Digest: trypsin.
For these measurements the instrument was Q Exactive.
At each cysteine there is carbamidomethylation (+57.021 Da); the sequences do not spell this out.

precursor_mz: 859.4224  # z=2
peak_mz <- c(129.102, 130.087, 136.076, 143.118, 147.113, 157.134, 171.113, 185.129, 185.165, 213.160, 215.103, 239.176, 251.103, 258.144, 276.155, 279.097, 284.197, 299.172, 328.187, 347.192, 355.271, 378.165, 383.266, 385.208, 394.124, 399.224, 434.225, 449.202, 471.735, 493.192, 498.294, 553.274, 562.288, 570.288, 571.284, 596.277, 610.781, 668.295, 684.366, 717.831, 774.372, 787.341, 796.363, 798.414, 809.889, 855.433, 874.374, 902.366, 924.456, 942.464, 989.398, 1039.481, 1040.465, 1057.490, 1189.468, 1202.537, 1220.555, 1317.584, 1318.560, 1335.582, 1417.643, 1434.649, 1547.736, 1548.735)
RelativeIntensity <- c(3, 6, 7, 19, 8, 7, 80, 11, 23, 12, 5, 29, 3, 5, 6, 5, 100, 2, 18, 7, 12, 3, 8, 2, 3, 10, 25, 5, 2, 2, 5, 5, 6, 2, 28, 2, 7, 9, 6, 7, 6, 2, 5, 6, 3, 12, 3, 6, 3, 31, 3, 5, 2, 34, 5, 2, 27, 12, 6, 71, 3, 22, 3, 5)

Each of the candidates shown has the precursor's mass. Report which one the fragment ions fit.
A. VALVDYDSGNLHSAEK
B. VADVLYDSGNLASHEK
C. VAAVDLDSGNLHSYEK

Best fit: A
Series b and y, matched ions: 24 for A, 17 for B and 8 for C.

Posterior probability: 99%
Peak labels: 284.197 [b3+], 171.113 [b2+], 1335.582 [y12+], 1057.490 [y10+], 942.464 [y9+], 571.284 [y5+], 1220.555 [y11+], 434.225 [y4+], 185.165 [int LV-CO], 1434.649 [y13+], 143.118 [a2+], 328.187 [int LVD], 213.160 [int LV], 855.433 [y8+], 355.271 [a4+], 185.129 [int AL], 399.224 [int ALVD], 668.295 [y12++], 383.266 [b4+], 147.113 [y1+], 610.781 [y11++], 136.076 [Imm-Y], 157.134 [int AL-CO], 717.831 [y13++], 347.192 [y3+], 1318.560 [y12-NH3+], 798.414 [y7+], 276.155 [y2+], 684.366 [y6+], 130.087 [y1-NH3+], 774.372 [y14++], 258.144 [y2-H2O+], 279.097 [int DY], 498.294 [b5+], 215.103 [int VD], 1548.735 [y14+ M+1], 553.274 [y5-H2O+], 1039.481 [y10-H2O+], 378.165 [int VDY], 251.103 [int DY-CO], 924.456 [y9-H2O+], 129.102 [y1-H2O+], 1547.736 [y14+], 809.889 [y15++], 394.124 [int DYD], 493.192 [int VDYD], 1202.537 [y11-H2O+], 1040.465 [y10-NH3+], 471.735 [y9++]